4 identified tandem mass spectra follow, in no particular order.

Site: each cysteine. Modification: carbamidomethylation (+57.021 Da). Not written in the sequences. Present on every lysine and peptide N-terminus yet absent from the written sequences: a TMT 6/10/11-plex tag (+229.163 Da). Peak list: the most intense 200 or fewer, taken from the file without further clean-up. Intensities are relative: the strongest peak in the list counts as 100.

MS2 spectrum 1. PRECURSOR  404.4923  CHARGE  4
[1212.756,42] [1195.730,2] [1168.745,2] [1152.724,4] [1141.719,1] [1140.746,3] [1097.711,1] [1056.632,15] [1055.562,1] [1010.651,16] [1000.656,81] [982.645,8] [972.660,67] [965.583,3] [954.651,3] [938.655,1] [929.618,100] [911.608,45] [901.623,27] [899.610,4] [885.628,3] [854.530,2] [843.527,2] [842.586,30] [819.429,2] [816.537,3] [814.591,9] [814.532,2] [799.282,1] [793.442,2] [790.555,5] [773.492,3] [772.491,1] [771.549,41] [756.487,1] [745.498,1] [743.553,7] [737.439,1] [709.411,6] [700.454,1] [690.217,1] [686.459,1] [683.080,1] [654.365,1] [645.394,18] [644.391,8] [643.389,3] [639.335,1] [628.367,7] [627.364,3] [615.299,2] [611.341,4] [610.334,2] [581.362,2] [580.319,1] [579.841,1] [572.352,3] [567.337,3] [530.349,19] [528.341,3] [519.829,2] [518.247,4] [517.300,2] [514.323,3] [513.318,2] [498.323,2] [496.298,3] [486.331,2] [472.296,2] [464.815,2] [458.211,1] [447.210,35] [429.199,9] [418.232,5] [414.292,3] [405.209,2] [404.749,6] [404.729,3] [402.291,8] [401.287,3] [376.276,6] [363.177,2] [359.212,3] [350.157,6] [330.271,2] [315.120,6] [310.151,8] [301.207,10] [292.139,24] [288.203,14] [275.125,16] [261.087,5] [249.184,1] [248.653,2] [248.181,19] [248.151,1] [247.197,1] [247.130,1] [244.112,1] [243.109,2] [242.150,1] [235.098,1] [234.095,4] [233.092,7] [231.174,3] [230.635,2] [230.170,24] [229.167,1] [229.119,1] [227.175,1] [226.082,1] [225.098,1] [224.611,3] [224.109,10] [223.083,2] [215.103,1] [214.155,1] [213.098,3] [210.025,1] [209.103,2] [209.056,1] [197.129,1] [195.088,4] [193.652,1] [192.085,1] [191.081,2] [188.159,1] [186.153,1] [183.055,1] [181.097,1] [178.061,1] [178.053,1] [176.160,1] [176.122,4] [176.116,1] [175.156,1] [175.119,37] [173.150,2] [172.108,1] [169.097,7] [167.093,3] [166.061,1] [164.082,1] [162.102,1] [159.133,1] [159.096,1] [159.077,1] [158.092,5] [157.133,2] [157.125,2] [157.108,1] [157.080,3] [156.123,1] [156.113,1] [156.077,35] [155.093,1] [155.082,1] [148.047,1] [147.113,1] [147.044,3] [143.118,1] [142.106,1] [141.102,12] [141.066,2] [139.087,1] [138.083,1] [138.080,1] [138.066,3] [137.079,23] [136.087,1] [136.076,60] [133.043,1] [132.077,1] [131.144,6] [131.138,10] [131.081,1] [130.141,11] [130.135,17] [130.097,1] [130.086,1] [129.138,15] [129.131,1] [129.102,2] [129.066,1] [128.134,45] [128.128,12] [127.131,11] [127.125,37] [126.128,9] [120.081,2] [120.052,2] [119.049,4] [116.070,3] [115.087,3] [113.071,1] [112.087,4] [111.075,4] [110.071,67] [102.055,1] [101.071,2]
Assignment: ALKASAPAPGHH (99%)
Matched intensity: 62%
Residues whose order the peaks leave open: G10-H11
Interpreted peaks: b5 = 929.618; b6 = 1000.656; immonium H = 110.071; a6 = 972.660; b5-H2O = 911.608; tag reporter = 128.134; b3 = 771.549; tag reporter = 127.125; y1 = 156.077; y4 = 447.210; b4 = 842.586; a5 = 901.623; intact tag = 230.170; internal PGH = 292.139; tag reporter = 130.135; y2-H2O = 275.125; tag reporter = 129.138; tag reporter = 128.128; internal AP-CO = 141.102; tag reporter = 130.141; tag reporter = 127.131; tag reporter = 131.138; b1 = 301.207; y4++ = 224.109; tag reporter = 126.128; a4 = 814.591; y4-H2O = 429.199; b6-H2O = 982.645; internal AP = 169.097; a3 = 743.553; tag reporter = 131.144; y3 = 350.157; immonium H 13C = 111.075; internal GH = 195.088; y5 = 518.247; y4++ 13C = 224.611; internal GH-CO = 167.093; a8 = 1140.746; y1-H2O = 138.066; b2 = 414.292; y1 13C = 157.080; intact tag 13C = 231.174; b8 = 1168.745; internal AS-H2O = 141.066; internal APGH = 363.177; y6 = 615.299; b7 = 1097.711; tag reporter = 129.131; internal AS-CO = 131.081; internal AP-CO 13C = 142.106; internal AS = 159.077; internal PG = 155.082

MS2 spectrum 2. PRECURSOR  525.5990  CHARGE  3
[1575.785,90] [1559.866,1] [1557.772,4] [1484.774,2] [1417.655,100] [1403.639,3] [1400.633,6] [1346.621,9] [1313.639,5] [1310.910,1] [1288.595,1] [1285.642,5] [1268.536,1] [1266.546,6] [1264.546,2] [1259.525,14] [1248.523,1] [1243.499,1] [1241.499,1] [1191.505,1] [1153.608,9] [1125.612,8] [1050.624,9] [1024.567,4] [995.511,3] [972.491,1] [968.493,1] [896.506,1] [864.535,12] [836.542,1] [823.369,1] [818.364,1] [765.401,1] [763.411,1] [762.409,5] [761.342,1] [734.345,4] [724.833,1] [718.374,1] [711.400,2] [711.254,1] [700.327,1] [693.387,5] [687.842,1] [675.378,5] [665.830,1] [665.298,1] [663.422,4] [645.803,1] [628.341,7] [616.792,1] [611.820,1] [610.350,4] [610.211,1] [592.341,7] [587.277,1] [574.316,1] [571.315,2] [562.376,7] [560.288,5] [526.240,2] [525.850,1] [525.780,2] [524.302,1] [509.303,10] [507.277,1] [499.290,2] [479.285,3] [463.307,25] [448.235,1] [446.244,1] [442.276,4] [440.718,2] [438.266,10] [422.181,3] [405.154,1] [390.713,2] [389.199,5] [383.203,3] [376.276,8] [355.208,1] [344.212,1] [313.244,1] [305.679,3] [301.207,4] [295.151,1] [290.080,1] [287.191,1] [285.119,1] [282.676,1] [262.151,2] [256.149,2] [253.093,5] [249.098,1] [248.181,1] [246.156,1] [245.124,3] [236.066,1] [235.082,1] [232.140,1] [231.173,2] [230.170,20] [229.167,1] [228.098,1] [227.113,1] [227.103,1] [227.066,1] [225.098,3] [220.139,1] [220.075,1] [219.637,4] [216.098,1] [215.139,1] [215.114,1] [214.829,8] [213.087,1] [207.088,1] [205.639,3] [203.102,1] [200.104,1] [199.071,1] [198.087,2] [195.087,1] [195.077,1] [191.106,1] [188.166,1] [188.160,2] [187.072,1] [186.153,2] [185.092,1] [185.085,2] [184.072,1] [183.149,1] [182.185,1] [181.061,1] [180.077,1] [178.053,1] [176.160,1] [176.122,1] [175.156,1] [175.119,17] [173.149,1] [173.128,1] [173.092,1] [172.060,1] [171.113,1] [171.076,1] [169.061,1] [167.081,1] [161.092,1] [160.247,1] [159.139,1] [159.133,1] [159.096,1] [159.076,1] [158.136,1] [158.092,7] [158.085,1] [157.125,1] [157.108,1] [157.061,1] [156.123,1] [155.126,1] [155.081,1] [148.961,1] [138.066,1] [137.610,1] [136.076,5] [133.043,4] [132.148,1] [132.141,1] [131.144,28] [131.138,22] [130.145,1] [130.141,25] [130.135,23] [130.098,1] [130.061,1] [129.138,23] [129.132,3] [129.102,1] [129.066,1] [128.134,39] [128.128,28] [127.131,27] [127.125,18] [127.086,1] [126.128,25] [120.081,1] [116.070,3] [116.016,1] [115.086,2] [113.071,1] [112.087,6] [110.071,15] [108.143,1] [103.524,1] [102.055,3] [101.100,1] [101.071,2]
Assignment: GGYKCECSR (90%)
Matched intensity: 43%
Residues whose order the peaks leave open: none
Interpreted peaks: tag reporter = 128.134; tag reporter = 131.144; tag reporter = 128.128; tag reporter = 127.131; tag reporter = 126.128; tag reporter = 130.141; tag reporter = 129.138; tag reporter = 130.135; tag reporter = 131.138; intact tag = 230.170; tag reporter = 127.125; y1 = 175.119; b4 = 864.535; b6 = 1153.608; a6 = 1125.612; y1-NH3 = 158.092; immonium R-NH3 = 112.087; immonium Y = 136.076; b7 = 1313.639; a7 = 1285.642; b5 = 1024.567; immonium C(cam) = 133.043; y3 = 422.181; tag reporter = 129.132; a3 = 479.285; immonium E = 102.055; y2-NH3 = 245.124; y2 = 262.151; intact tag 13C = 231.173; b2 = 344.212; tag reporter 13C = 132.148; a4 = 836.542; y8 = 1288.595; b3 = 507.277; y3-NH3 = 405.154; y5 = 711.254; y1-H2O = 157.108; b1 = 287.191; tag reporter 13C = 132.141; tag reporter = 130.145; y1-NH3 13C = 159.096; y1 13C = 176.122

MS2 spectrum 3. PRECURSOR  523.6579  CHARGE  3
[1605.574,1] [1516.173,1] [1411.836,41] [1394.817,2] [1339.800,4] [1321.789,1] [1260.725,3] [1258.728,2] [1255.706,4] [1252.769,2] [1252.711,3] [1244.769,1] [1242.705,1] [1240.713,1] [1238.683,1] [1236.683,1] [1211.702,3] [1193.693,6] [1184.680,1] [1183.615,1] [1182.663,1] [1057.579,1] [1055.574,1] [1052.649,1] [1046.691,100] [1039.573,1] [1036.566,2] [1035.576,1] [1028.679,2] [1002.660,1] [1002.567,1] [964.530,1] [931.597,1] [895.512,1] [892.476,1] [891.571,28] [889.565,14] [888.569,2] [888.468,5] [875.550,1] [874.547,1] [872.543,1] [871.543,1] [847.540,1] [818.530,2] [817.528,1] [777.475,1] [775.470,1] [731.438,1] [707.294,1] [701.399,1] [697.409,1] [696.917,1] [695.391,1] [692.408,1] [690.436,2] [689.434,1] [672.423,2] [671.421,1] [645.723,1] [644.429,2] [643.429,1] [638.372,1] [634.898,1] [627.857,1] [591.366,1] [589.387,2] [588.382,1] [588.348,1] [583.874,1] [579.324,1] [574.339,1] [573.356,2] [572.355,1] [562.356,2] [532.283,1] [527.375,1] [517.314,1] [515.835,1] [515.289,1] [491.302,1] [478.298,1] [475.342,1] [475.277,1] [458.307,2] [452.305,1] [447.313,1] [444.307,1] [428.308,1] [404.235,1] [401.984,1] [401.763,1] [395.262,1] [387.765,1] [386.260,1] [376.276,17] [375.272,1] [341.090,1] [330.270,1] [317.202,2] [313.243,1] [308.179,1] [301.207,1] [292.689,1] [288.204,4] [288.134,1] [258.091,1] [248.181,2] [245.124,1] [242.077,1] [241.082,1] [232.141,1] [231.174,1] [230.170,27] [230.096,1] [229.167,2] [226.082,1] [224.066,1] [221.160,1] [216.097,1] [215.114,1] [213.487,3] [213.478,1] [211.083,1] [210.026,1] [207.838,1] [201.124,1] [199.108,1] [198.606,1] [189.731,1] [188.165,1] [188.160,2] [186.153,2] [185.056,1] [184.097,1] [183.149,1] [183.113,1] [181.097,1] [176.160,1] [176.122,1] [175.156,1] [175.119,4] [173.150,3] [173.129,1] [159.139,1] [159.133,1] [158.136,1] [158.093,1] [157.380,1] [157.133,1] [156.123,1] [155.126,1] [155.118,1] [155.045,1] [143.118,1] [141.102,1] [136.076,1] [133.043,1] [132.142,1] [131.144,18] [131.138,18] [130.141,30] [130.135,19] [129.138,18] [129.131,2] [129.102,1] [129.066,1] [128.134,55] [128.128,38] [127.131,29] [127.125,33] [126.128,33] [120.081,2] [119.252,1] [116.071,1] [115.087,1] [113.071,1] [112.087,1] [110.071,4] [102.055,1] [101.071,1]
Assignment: SSLGKFDK (90%)
Matched intensity: 52%
Residues whose order the peaks leave open: none
Interpreted peaks: tag reporter = 128.134; tag reporter = 128.128; tag reporter = 127.125; tag reporter = 126.128; tag reporter = 130.141; tag reporter = 127.131; intact tag = 230.170; tag reporter = 130.135; tag reporter = 131.144; tag reporter = 131.138; tag reporter = 129.138; y1 = 376.276; b7 = 1193.693; b1 = 317.202; immonium F = 120.081; y7 = 1252.769; tag reporter = 129.131; y3 = 638.372; b2 = 404.235; y5 = 1052.649; y2 = 491.302; b3 = 517.314; intact tag 13C = 231.174; b5 = 931.597; b7-H2O++ = 588.348; b4 = 574.339; tag reporter 13C = 132.142

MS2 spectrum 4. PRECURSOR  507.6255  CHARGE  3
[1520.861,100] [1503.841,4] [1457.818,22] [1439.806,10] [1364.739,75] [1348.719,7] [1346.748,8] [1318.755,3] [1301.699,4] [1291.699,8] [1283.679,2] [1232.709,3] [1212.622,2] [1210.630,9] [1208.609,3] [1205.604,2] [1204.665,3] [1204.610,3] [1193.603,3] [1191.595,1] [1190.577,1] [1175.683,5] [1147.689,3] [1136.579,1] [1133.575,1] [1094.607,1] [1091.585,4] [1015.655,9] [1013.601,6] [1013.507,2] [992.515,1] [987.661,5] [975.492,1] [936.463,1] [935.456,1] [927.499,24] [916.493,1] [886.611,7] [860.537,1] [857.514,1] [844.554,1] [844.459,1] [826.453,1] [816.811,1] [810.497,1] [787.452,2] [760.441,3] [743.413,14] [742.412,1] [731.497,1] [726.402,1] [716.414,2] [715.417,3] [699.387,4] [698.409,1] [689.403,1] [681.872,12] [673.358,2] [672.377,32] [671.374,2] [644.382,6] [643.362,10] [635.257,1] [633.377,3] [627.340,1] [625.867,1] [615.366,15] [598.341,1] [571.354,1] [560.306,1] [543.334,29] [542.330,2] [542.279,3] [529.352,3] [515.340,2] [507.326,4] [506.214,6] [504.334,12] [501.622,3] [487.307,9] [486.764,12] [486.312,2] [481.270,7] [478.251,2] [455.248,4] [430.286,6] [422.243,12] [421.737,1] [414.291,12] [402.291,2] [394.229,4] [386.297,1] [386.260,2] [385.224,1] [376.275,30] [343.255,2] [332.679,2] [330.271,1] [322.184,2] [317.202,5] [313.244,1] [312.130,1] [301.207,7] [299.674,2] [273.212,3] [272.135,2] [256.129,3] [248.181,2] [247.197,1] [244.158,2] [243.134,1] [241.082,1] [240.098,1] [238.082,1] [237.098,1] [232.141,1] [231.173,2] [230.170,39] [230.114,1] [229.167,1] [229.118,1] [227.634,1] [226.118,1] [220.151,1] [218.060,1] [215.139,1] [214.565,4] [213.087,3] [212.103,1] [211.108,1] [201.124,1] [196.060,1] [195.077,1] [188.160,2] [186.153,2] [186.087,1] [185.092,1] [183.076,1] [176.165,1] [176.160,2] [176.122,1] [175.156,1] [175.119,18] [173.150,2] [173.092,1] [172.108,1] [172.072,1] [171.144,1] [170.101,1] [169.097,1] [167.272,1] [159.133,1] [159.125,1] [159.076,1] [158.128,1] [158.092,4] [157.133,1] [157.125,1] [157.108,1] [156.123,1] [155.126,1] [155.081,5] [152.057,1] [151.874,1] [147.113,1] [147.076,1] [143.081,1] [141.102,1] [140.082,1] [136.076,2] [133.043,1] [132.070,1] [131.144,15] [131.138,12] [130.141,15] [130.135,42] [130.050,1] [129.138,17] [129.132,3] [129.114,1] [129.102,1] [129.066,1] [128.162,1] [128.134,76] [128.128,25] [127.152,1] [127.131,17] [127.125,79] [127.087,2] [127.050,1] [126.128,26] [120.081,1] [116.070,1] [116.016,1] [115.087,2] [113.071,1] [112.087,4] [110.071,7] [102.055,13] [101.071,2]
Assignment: SIVKECGNR (90%)
Matched intensity: 50%
Residues whose order the peaks leave open: none
Interpreted peaks: p = 1520.861; tag reporter = 127.125; tag reporter = 128.134; tag reporter = 130.135; intact tag = 230.170; tag reporter = 126.128; tag reporter = 128.128; y1 = 175.119; tag reporter = 127.131; tag reporter = 129.138; tag reporter = 130.141; tag reporter = 131.144; immonium E = 102.055; tag reporter = 131.138; b5 = 1015.655; b8 = 1346.748; b4 = 886.611; b2 = 430.286; a5 = 987.661; b1 = 317.202; b6 = 1175.683; immonium R-NH3 = 112.087; y1-NH3 = 158.092; y7 = 1091.585; b3 = 529.352; y8 = 1204.665; b7 = 1232.709; a6 = 1147.689; p-H2O+++ = 501.622; tag reporter = 129.132; a8 = 1318.755; intact tag 13C = 231.173; y2-NH3 = 272.135; a2 = 402.291; y1 13C = 176.122; immonium C(cam) = 133.043; y5 = 635.257; y1-H2O = 157.108; y6-NH3 = 975.492; immonium R = 129.114; y6 = 992.515

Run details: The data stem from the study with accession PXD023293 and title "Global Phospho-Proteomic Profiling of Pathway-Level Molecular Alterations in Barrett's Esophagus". This one is from Homo sapiens. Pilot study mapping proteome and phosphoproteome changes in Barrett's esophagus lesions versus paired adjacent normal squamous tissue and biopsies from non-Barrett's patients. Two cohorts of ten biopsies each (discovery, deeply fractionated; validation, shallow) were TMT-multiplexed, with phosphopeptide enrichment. The proteins had been digested by trypsin. The instrument used was Q Exactive HF-X. Charge deconvolution was applied to those fragments whose charge was readable.